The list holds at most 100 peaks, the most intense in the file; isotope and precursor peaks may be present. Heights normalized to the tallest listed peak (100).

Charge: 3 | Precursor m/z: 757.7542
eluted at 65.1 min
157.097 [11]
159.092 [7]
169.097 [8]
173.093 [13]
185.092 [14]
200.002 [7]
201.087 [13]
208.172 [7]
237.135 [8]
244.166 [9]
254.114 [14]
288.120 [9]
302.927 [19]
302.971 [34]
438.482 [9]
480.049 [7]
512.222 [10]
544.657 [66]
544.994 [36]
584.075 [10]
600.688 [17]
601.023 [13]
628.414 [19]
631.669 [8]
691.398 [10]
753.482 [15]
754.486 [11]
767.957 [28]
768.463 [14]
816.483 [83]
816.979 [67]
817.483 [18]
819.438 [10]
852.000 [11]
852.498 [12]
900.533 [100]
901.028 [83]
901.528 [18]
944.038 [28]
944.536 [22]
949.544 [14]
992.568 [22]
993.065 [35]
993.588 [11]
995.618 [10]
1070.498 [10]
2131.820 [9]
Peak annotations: 628.414 y5; 767.957 y14^2; 816.483 y15^2 +P; 852.000 y16^2 +A; 900.533 y17^2 +P; 944.038 y18^2 +S; 992.568 y19^2 +P; 201.087 b2 +AE; 288.120 b3 +S; 173.093 a2; 157.097 internal SP-CO; 169.097 internal PA; 185.092 internal SP; 768.463 y14^2 isotope; 816.979 y15^2 isotope; 817.483 y15^2 2nd isotope; 852.498 y16^2 isotope; 901.028 y17^2 isotope; 901.528 y17^2 2nd isotope; 944.536 y18^2 isotope; 993.065 y19^2 isotope
First choice: AESPSPAPPPGLRGTLDLQVIR
Certainty: high, 90%
Modifications: none
Precursor mass error: +1.1 ppm
Matched intensity: 62%
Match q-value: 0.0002
From protein: Spindlin interactor and repressor of chromatin-binding protein (SPINDOC, Q9BUA3)

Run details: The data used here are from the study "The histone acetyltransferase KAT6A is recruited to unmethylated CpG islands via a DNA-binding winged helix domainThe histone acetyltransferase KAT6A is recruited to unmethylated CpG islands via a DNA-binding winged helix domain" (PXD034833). Sample from Homo sapiens. The sample: strain: HEK293; material: cells; extract: FLAG immunoprecipitation. Protease for the digest: trypsin. Recorded with HCD fragmentation (instrument: Q Exactive HF).